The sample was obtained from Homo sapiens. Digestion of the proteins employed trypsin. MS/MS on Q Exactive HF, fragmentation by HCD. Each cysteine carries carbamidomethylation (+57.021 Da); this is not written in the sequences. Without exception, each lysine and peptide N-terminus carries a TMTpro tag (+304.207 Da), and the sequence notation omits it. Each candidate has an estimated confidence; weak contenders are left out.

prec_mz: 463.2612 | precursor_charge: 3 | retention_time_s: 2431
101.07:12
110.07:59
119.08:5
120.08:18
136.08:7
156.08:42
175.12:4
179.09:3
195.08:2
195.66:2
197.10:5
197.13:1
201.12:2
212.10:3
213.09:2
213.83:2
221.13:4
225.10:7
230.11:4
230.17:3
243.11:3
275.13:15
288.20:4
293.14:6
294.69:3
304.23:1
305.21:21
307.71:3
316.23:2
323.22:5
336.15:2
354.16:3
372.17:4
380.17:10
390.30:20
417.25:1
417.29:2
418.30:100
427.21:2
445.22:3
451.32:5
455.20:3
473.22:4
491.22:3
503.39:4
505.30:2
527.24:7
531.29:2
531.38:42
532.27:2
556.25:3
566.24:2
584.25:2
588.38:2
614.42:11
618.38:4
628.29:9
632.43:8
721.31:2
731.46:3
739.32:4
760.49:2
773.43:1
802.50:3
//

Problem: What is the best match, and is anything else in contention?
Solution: LITQTFSHH (confident)

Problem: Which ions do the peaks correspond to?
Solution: {"imm Q": 101.07, "imm H": 110.07, "imm F": 120.08, "y1": 156.08, "internal-SH-CO": 197.10, "internal-TQ-H2O": 212.10, "internal-SH": 225.10, "internal-TQ": 230.11, "y2-H2O": 275.13, "y2": 293.14, "cleaved tag": 305.21, "internal-FSH-H2O": 354.16, "internal-FSH": 372.17, "y3": 380.17, "a1": 390.30, "b1": 418.30, "internal-TFSH": 473.22, "a2": 503.39, "y4": 527.24, "b2": 531.38, "b3-H2O": 614.42, "y5": 628.29, "b3": 632.43, "y6-NH3": 739.32, "b4": 760.49}

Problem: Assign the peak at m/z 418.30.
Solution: That peak, m/z 418.30, is b1: the first residue (L), charge 1+.

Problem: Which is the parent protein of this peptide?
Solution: Nuclear migration protein nudC (NUDC, Q9Y266), residues 54 to 62.

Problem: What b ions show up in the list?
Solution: b1, b2, b3 and b4.

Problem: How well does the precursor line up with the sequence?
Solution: Calculated m/z 463.2600 implies an error of +2.7 ppm.